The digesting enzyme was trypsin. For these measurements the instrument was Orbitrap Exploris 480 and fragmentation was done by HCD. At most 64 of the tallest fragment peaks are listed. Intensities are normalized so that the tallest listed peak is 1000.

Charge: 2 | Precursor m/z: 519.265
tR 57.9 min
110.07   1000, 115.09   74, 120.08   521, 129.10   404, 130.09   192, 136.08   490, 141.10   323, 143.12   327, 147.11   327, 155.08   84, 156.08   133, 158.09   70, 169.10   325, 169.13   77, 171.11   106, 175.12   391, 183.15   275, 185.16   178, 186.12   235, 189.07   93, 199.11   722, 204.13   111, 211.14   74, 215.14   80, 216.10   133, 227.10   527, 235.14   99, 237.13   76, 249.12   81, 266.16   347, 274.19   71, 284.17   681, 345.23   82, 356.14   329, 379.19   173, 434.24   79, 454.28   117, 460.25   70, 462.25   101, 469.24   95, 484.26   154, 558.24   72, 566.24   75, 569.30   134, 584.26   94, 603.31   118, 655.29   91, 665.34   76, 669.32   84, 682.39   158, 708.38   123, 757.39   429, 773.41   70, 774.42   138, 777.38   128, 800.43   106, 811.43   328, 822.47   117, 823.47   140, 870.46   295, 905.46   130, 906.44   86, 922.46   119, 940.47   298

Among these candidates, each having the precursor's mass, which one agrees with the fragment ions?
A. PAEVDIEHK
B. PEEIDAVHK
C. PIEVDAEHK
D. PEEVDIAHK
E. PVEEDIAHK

Selected: B, PEEIDAVHK. Matched b and y fragment ions: 4 for A, 12 for B, 4 for C, 7 for D and 3 for E.

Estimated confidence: very high, 99%
Fragment annotation: 110.07 = imm(H); 129.10 = y1-H2O+; 130.09 = y1-NH3+; 147.11 = y1+; 199.11 = a2+; 227.10 = b2+; 266.16 = y2-H2O+; 284.17 = y2+; 356.14 = b3+; 454.28 = y4+; 469.24 = b4+; 566.24 = b5-H2O+; 569.30 = y5+; 584.26 = b5+; 655.29 = b6+; 682.39 = y6+; 811.43 = y7+; 922.46 = y8-H2O+; 940.47 = y8+